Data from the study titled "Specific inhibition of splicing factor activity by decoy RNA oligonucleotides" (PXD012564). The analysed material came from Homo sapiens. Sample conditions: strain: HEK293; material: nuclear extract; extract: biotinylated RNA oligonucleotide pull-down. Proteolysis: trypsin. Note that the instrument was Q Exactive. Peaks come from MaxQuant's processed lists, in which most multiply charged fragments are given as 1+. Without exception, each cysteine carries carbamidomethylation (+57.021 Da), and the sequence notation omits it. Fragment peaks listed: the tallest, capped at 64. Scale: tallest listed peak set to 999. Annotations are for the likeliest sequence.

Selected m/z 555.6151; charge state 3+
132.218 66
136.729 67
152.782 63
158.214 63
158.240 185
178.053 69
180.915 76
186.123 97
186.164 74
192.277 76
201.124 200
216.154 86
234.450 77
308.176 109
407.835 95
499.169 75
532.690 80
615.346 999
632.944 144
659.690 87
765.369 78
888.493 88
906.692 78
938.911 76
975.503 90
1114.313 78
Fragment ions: 615.346 y(4)+ | 308.176 y(4)++ | 201.124 b(2)+ +SL
Top candidate: SLTSLPCYQHFRR (60%); another sequence or form (40%)